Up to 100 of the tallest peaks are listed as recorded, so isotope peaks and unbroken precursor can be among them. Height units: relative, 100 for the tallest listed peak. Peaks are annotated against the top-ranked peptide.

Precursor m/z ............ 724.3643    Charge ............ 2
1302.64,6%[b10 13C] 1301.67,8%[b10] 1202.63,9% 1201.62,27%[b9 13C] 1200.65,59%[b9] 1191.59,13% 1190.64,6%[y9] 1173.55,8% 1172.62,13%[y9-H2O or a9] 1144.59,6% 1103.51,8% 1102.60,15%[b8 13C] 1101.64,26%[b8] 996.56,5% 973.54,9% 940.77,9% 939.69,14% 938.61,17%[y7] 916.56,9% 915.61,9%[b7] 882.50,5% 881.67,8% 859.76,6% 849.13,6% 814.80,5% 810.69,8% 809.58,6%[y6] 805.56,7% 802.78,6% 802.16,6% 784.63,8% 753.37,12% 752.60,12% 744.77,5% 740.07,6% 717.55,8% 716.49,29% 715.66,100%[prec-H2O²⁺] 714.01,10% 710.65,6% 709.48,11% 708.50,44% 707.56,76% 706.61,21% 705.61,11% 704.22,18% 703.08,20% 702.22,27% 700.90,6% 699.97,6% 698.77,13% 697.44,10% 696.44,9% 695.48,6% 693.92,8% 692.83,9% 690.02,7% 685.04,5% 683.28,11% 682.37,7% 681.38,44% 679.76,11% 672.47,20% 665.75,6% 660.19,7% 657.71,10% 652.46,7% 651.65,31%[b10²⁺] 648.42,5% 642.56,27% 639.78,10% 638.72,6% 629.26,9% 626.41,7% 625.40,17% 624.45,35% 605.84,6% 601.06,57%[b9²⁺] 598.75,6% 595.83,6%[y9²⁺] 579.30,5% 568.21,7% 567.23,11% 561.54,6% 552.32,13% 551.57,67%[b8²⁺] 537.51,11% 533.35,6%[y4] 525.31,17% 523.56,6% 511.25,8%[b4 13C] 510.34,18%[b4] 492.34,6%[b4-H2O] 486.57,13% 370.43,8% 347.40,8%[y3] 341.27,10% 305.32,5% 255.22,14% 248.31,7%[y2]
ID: TRHDEYLE(cam)VTK (confidence 60%); alternatively TRHDE(cam)YLEVTK (confidence 10%)
The fragments leave the site open.
Neutral mass: 1446.714 Da

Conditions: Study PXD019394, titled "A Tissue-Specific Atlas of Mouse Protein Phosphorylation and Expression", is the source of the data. Sample organism: Mus musculus. Conditions of this sample: run type: fraction series; material: brain; extract: whole proteome, in-gel tryptic digest; fraction: 1. Enzyme: trypsin. The instrument was LTQ Orbitrap, and the fragmentation method was CID. Fragment masses are of low resolution, good to about 0.5 m/z.